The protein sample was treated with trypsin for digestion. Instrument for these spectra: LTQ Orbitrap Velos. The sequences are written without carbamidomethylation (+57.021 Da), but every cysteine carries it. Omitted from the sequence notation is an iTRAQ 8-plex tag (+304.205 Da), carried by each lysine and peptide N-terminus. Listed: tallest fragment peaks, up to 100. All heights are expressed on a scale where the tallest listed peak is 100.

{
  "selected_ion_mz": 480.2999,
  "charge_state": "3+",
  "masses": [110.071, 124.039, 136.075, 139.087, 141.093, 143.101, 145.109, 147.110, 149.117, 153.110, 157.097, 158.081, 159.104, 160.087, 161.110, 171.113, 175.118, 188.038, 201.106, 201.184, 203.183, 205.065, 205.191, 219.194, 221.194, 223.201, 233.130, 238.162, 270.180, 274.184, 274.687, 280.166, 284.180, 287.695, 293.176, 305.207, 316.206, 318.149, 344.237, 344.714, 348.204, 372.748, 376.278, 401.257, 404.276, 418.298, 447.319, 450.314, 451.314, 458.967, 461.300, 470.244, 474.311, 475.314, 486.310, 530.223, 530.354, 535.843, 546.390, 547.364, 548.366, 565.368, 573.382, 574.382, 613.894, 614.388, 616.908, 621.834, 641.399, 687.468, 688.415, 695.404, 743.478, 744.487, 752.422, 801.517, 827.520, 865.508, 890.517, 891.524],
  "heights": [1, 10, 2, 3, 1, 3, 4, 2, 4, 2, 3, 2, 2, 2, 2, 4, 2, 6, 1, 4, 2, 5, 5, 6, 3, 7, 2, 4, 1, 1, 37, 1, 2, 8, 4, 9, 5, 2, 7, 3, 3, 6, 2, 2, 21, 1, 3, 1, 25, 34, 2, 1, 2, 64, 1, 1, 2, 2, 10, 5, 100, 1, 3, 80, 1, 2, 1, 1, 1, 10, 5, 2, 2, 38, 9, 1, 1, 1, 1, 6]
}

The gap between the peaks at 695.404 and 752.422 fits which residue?
The match is glycine (G): gap 57.018, residue mass 57.021.

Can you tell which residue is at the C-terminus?
That is lysine (K).

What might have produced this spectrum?
VAVIGM[Oxidation]PK
Confidence: almost certain

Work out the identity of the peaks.
y1	451.314
y2	548.366
y2^2+	274.687
y3	695.404
y3^2+	348.204
y4	752.422
y5	865.508
b1	404.276
b2	475.314
b3	574.382
b4	687.468
b5	744.487
b6	891.524
y2-18	530.354
y3-64^2+	316.206
b6-64	827.520
a2	447.319
a3	546.390
precursor-64^3+	458.967
internal AV	171.113
internal VIG	270.180

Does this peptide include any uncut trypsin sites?
None were missed.